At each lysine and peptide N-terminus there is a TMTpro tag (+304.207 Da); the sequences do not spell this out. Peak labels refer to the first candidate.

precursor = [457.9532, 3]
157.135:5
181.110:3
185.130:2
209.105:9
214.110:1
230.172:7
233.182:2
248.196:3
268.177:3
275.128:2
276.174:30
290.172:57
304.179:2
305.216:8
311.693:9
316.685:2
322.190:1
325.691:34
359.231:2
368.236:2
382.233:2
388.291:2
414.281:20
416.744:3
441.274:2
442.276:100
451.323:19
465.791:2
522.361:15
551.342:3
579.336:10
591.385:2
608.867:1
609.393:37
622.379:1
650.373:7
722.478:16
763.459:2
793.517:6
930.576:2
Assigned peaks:
- 451.323: y1 +K
- 522.361: y2 +A
- 609.393: y3 +S
- 722.478: y4 +I
- 793.517: y5 +A
- 930.576: y6 +H
- 465.791: y6++
- 442.276: b1 +H
- 579.336: b2 +H
- 290.172: b2++
- 650.373: b3 +A
- 325.691: b3++
- 763.459: b4 +I
- 382.233: b4++
- 591.385: y3-H2O
- 316.685: b3-H2O++
- 416.744: b5-H2O++
- 414.281: a1
- 551.342: a2
- 622.379: a3
- 157.135: int(AI-CO)
- 181.110: int(HA-CO)
- 185.130: int(AI)
- 209.105: int(HA)
- 322.190: int(HAI)
- 305.216: whole tag
Putative IDs:
1. HHAISAK, 0.99
Monoisotopic mass: 1370.8280 Da; Bond coverage: 6 of 6; Taxon: Mus musculus

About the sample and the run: The specimen is from Mus musculus. Recorded for this sample: run type: fraction series; material: hippocampus; fraction: 1. Digested with trypsin. Acquisition details: instrument Orbitrap Exploris 480, fragmentation HCD.